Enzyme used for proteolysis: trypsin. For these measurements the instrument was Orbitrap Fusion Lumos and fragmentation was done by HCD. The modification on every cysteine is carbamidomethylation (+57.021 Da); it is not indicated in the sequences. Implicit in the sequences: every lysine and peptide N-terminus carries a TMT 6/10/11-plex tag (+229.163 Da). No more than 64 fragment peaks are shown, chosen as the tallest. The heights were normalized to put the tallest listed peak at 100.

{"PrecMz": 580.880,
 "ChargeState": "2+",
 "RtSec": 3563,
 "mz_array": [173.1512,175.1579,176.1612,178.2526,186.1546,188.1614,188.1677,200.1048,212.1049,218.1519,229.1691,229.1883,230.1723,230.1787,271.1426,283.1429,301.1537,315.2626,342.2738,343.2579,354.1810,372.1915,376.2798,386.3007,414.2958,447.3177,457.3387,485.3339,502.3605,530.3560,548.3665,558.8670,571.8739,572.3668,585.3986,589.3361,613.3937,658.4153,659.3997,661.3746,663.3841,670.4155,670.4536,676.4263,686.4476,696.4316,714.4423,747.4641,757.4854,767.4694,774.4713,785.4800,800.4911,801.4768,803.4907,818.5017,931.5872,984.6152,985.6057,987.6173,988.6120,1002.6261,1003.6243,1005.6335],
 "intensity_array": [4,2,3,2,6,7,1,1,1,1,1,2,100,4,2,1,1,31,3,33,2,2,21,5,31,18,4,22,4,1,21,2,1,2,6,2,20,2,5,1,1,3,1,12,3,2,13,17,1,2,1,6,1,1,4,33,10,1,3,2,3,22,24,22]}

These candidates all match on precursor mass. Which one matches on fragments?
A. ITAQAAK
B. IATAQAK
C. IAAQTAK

C.

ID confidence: firm, 99%
Ion assignments: 200.1048 -> int(AQ); 230.1723 -> tag ion; 271.1426 -> int(AAQ); 283.1429 -> int(AQT-H2O); 301.1537 -> int(AQT); 315.2626 -> a1; 343.2579 -> b1; 372.1915 -> int(AAQT); 376.2798 -> y1; 386.3007 -> a2; 414.2958 -> b2; 447.3177 -> y2; 457.3387 -> a3; 485.3339 -> b3; 530.3560 -> y3-H2O; 548.3665 -> y3; 571.8739 -> precursor-H2O++; 572.3668 -> precursor-NH3++; 585.3986 -> a4; 613.3937 -> b4; 658.4153 -> y4-H2O; 659.3997 -> y4-NH3; 676.4263 -> y4; 686.4476 -> a5; 696.4316 -> b5-H2O; 714.4423 -> b5; 747.4641 -> y5; 757.4854 -> a6; 767.4694 -> b6-H2O; 785.4800 -> b6; 800.4911 -> y6-H2O; 801.4768 -> y6-NH3; 818.5017 -> y6